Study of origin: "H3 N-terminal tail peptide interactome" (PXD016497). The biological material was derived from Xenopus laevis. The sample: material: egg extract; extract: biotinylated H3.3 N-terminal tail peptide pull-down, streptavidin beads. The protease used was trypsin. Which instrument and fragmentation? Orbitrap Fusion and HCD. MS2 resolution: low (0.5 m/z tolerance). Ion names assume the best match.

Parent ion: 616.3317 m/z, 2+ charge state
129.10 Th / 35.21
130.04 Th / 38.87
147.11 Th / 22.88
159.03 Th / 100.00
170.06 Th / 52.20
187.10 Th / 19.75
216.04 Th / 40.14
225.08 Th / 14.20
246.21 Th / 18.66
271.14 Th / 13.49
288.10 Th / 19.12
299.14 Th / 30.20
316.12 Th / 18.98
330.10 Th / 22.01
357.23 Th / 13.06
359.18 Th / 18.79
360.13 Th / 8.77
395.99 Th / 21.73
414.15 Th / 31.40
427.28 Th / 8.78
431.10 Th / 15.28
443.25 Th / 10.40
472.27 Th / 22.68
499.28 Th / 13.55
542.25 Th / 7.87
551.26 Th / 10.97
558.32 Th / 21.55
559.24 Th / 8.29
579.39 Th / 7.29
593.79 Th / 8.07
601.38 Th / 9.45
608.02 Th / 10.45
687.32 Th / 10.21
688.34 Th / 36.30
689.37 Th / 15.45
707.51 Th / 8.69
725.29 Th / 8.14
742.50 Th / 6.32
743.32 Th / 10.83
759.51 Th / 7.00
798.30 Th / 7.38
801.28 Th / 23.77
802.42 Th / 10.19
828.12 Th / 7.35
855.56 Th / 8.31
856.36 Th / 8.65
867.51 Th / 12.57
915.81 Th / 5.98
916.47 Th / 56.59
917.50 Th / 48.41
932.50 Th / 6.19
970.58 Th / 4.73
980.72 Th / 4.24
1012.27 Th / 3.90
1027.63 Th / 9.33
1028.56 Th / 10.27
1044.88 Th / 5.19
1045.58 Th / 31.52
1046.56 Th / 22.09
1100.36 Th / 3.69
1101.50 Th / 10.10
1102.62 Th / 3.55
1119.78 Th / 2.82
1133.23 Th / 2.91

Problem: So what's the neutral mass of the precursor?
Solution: Result 1230.649 Da; calc: (m/z − 1.00728) × 2.

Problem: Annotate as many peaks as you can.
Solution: {"y(1)-H2O": 129.10, "y(1)-NH3": 130.04, "y(1)": 147.11, "y(2)": 246.21, "a(2)": 288.10, "b(2)": 316.12, "y(3)": 359.18, "b(3)": 431.10, "y(4)": 472.27, "y(5)": 601.38, "y(6)": 688.34, "y(6) isotope": 689.37, "y(8)": 916.47, "y(9)": 1045.58, "y(9) isotope": 1046.56}

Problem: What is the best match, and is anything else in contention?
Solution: WEDISELLVK, secure, 99%